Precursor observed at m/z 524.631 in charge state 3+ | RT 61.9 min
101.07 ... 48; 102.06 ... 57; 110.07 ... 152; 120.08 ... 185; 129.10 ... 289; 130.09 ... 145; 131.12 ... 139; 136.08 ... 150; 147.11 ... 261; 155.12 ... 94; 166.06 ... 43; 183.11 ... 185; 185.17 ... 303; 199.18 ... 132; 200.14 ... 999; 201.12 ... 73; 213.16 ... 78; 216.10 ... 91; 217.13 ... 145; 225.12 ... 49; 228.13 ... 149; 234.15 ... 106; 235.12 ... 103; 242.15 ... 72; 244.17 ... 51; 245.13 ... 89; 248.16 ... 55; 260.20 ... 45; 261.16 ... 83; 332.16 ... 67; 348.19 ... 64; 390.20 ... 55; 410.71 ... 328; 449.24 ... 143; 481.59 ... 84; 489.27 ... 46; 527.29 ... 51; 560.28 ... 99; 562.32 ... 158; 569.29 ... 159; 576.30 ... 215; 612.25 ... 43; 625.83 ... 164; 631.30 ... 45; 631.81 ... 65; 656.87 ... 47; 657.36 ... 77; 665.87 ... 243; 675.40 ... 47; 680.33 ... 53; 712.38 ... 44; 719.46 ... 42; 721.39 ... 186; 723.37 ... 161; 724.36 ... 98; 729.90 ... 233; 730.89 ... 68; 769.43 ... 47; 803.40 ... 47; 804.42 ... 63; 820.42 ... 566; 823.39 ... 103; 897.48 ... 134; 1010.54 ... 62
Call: LQERLQEILTNSK
Match confidence: very strong
Alternatives: none in contention
Modifications: none; Monoisotopic mass: 1570.8679 Da; Matched intensity: 28%; From protein: GRIP1-associated protein 1 (Gripap1, Q8VD04); Protein positions: 593-605; Species: Mus musculus; Measured neutral mass: 1570.871 Da; Order not fixed by the main ion series: E3-R4, L5-E7
Matched peaks:
ion	m/z
imm Q	101.07
imm E	102.06
y1-H2O	129.10
y1-NH3	130.09
y1	147.11
y4^2	225.12
y2	234.15
b2	242.15
y3	348.19
y4	449.24
b4	527.29
y5	562.32
y11-H2O^2	656.87
y11-NH3^2	657.36
y11^2	665.87
y6	675.40
y12-NH3^2	721.39
y12^2	729.90
b7	897.48

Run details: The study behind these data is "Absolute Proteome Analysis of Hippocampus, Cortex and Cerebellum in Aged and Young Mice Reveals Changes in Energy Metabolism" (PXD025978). Origin (species): Mus musculus. Experimental condition: strain: C57BL/10J; extract: SDS lysate, MED FASP LysC and trypsin digest. Digestion enzyme: trypsin. Peptides were fragmented with HCD and the spectra were recorded on Q Exactive HF.